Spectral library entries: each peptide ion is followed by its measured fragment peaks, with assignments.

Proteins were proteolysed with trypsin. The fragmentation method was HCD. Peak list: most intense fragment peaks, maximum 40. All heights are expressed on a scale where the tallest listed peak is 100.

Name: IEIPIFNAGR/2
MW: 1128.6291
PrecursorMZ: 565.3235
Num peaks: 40
101.071 2
102.055 2 Imm-E
110.071 4
120.081 4 Imm-F
129.102 3
130.086 1
136.076 3
147.113 1
156.076 2
158.092 2 y1-NH3
171.149 2
175.119 5 y1
183.149 17 int(IP-CO)
197.128 1
201.124 1
211.144 8 int(IP)
215.139 34 a2
227.268 3
227.285 2
243.134 65 b2
303.177 2 y3
333.157 1 int(FNA)
340.187 1 int(EIP)
356.218 1 b3
358.212 2 int(PIF)
387.687 1
387.717 17 y7²⁺
400.193 2 y4-NH3
417.219 4 y4
444.260 1 y8²⁺
472.256 2 int(PIFN)
543.295 2 int(PIFNA)
547.262 2 y5-NH3
677.374 12 y6
714.398 1
756.414 2
757.399 5 y7-NH3
774.426 100 y7
887.511 12 y8
1016.551 4 y9
Match confidence: 99%